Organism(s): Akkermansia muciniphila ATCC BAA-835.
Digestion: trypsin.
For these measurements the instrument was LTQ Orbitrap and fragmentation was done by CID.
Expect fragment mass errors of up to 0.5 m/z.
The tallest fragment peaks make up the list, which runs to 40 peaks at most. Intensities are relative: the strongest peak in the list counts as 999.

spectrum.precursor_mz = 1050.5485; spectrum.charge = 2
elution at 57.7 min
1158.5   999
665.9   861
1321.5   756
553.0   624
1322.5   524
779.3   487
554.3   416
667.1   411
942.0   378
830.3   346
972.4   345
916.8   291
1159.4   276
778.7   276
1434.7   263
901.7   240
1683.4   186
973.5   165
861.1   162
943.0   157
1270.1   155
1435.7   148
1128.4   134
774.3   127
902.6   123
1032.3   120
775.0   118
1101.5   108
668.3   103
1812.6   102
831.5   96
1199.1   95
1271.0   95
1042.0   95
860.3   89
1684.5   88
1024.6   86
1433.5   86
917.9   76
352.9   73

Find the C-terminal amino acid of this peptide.
Arginine, i.e. R.

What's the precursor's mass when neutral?
The value is 2099.082 Da, the product of (m/z − 1.00728) and 2.

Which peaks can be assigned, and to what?
554.3 y4
830.3 y6
901.7 y7
972.4 y8
1101.5 y9
1158.5 y10
1321.5 y11
1434.7 y12
774.3 y13(2+)
860.3 y15(2+)
916.8 y16(2+)
553.0 b6
779.3 b8
1128.4 b11
1433.5 b14
1812.6 b17
352.9 a4
831.5 y6 iso1
902.6 y7 iso1
973.5 y8 iso1
1159.4 y10 iso1
1322.5 y11 iso1
1435.7 y12 iso1

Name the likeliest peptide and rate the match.
[Gln->pyro-Glu]-QGVIGDLLYGEAAYIHELR (firm)

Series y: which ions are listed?
y4, y6, y7, y8, y9, y10, y11, y12, y13, y15 and y16.